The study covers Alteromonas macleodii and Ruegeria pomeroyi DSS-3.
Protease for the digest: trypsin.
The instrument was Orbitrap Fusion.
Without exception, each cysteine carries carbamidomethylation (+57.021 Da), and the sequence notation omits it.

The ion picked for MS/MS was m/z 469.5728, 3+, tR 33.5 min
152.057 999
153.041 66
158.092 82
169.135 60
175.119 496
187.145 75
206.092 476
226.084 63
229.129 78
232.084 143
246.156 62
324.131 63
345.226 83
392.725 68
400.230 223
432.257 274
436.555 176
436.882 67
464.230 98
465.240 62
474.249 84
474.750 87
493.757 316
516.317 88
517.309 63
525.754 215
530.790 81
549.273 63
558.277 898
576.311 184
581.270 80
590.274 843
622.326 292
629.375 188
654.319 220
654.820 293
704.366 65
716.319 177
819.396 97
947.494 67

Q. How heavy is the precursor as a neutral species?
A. 1405.697 Da. Working: subtract the proton mass 1.00728 from the m/z, then multiply by 3.

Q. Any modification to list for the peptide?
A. Yes. To report: oxidation on M10.

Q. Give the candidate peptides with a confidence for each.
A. VKESDRIDAM(+15.99)AR (99%)

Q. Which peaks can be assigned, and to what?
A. y1-NH3 = 158.092, y1 = 175.119, y2-NH3 = 229.129, y2 = 246.156, y4-CH4SO = 400.230, y4 = 464.230, y9-CH4SO++ = 493.757, y9++ = 525.754, y10-CH4SO++ = 558.277, y10-H2O++ = 581.270, y10++ = 590.274, y11-CH4SO++ = 622.326, y11++ = 654.319, y11++ 13C = 654.820
Another precursor seems to contribute: NQTLKDQGSSAVR (3+, m/z 468.58): y3 = 345.226, y4 = 432.257, y6 = 576.311, y7 = 704.366, y8 = 819.396, y9 = 947.494